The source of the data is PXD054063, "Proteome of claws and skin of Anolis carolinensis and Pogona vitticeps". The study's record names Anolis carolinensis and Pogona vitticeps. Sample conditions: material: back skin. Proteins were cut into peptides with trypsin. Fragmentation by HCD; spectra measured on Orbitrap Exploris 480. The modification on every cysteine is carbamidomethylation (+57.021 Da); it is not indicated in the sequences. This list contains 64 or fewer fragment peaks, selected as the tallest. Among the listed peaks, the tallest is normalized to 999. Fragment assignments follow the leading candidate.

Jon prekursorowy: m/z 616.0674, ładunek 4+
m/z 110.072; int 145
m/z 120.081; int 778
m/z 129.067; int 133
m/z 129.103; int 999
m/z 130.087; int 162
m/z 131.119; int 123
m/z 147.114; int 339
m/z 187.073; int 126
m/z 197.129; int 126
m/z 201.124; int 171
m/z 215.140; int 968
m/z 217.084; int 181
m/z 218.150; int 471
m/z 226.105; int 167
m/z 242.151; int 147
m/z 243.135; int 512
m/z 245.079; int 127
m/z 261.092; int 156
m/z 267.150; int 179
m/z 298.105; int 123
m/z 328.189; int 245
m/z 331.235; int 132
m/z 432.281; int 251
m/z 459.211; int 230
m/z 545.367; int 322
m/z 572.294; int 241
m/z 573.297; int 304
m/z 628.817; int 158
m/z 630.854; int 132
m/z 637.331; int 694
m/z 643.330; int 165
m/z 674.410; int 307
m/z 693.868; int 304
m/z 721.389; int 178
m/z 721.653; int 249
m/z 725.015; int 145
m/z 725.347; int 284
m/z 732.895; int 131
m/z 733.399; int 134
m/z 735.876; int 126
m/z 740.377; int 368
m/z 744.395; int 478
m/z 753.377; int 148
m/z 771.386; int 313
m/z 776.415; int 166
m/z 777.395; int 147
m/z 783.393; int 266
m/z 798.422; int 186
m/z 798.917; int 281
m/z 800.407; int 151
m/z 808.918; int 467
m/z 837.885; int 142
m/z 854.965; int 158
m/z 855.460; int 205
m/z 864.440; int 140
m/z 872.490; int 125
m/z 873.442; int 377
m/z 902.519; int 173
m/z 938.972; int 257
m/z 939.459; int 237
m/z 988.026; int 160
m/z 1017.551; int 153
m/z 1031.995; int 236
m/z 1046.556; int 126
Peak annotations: 129.10 (y(1)-H2O), 215.14 (a(2)), 243.14 (b(2)), 218.15 (y(2)), 740.38 (y(19)+++), 147.11 (y(1)), 545.37 (y(5)), 674.41 (y(6)), 783.39 (y(20)+++), 432.28 (y(4)), 902.52 (y(8)), 201.12 (y(2)-NH3), 130.09 (y(1)-NH3), 988.03 (y(17)++), 1017.55 (y(9)), 837.89 (b(14)++), 331.24 (y(3)), 872.49 (y(15)++)
Candidates, best first:
  LEDECAELKKDIDDLEITLAK: 99%
Modified residues: only the fixed ones
Formula: C105H177N25O40S
Calculated monoisotopic mass: 2460.2305 Da
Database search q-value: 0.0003
Order not fixed by the main ion series: D3-E4, C5-A6, E7-I12
Probable co-eluting peptide: LETDIAQIQGEMEETIQEARNAEEKAK (5+, m/z 615.71): 459.21 (b(4)), 572.29 (b(5)), 643.33 (b(6)), 771.39 (b(7))